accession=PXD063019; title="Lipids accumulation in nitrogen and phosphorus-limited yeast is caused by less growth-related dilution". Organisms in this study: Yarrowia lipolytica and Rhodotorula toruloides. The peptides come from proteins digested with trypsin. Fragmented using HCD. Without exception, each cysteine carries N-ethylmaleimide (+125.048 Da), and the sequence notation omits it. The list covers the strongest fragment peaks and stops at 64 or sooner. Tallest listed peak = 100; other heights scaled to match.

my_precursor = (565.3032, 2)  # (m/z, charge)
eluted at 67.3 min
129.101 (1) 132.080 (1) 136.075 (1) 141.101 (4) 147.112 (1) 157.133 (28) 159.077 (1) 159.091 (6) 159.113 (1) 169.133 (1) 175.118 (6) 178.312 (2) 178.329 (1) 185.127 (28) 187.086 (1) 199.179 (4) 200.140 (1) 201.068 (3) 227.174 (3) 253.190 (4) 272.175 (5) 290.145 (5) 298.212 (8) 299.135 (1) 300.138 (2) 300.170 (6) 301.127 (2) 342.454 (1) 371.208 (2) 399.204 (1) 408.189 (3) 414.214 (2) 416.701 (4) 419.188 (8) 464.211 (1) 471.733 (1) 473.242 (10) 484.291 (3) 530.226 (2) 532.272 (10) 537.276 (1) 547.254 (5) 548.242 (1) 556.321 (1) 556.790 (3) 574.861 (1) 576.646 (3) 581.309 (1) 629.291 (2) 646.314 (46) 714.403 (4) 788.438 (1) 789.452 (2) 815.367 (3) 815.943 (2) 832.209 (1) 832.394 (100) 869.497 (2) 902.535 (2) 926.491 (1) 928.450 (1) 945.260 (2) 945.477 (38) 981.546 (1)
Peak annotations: 157.133: a2; 159.091: immonium W; 175.118: y1; 185.127: b2; 199.179: LI-CO internal; 227.174: LI internal; 272.175: IW-CO internal; 290.145: y2; 298.212: b3; 300.170: IW internal; 301.127: WN internal; 408.189: y6-NH3^2; 414.214: IWN internal; 416.701: y6^2; 419.188: y3; 473.242: y7^2; 484.291: b4; 532.272: y4; 556.790: p-NH3^2; 581.309: b5-NH3; 629.291: y5-NH3; 646.314: y5; 815.367: y6-NH3; 832.394: y6; 928.450: y7-NH3; 945.477: y7
Potential peptides:
- ALIWNLEDR (99%)
Molecular formula: C51H80N14O15 | Calculated monoisotopic mass: 1128.5928 Da | Mass error: -0.8 ppm | Explained intensity: 83% | Measured neutral mass: 1128.592 Da | Order taken from the database: A1-L2